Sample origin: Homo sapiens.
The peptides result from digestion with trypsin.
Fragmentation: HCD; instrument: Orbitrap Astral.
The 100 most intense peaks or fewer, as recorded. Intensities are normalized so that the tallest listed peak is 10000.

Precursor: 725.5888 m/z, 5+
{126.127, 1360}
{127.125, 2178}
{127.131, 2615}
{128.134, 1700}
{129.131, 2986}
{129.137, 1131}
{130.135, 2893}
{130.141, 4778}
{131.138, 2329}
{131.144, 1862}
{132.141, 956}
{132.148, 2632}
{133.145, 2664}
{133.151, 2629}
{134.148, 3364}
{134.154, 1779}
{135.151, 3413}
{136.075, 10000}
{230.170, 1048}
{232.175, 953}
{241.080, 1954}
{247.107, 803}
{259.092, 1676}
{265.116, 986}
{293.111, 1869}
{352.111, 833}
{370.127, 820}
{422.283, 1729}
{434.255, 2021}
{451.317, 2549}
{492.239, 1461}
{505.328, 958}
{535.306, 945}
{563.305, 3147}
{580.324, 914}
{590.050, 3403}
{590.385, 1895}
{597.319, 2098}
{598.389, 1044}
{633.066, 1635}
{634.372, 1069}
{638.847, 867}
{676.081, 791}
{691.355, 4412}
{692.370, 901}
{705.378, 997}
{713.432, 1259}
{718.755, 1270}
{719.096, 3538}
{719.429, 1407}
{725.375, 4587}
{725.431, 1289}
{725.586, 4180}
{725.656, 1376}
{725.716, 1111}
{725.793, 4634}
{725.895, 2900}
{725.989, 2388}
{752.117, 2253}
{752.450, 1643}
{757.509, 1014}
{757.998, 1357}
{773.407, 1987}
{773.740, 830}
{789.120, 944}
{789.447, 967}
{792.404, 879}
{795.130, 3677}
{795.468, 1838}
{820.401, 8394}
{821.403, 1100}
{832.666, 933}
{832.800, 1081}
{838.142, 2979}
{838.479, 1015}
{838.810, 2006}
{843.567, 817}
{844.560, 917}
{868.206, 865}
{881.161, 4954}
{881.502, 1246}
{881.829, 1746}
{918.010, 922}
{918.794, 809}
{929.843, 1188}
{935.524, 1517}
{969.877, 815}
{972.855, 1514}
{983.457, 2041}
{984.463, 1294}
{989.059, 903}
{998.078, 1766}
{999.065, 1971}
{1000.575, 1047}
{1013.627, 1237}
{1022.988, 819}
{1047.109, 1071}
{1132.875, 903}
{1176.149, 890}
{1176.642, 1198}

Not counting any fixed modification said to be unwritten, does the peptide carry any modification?
Yes, it is modified: a TMTpro tag on the N-terminus, a TMTpro tag on K18 and a TMTpro tag on K23.

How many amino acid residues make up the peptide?
23 residues long.

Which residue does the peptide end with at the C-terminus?
Lysine (K).

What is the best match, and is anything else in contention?
(tmtpro)-EEQEYEEEVEEEPRPAAK(tmtpro)PPVVK(tmtpro)
ID confidence: very strong, 99%
Next best: none found

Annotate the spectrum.
reporter ion 126.127 | reporter ion 127.125 | reporter ion 127.131 | reporter ion 128.134 | reporter ion 129.131 | reporter ion 129.137 | reporter ion 130.135 | reporter ion 130.141 | reporter ion 131.138 | reporter ion 131.144 | reporter ion 132.141 | reporter ion 132.148 | reporter ion 133.145 | reporter ion 133.151 | reporter ion 134.148 | reporter ion 134.154 | reporter ion 135.151 | Y immonium 136.075 | int. EE-H2O 241.080 | int. EE 259.092 | int. EY-CO 265.116 | int. EY 293.111 | y5 2+ 422.283 | b1 434.255 | y1 451.317 | a2 535.306 | b2 563.305 | y11 3+ 590.050 | y11 3+ M+1 590.385 | y12 3+ 633.066 | y13 3+ 676.081 | b3 691.355 | y14 3+ 719.096 | y14 3+ M+1 719.429 | precursor 5+ 725.586 | precursor 5+ M+1 725.793 | precursor 5+ M+2 725.989 | y15 3+ 752.117 | y15 3+ M+1 752.450 | y9 2+ 757.998 | a4 792.404 | y16 3+ 795.130 | y16 3+ M+1 795.468 | b4 820.401 | b4 M+1 821.403 | y17 3+ 838.142 | y17 3+ M+1 838.479 | y17 3+ M+2 838.810 | y5 843.567 | y18 3+ 881.161 | y18 3+ M+1 881.502 | y18 3+ M+2 881.829 | y19 3+ 935.524 | b5 983.457 | b5 M+1 984.463 | y13 2+ 1013.627

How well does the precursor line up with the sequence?
The computed m/z is 725.5910; the error is therefore -3.1 ppm.

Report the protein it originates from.
Isoform 4 of Band 4.1-like protein 2 (EPB41L2, O43491-4), residues 699 to 721.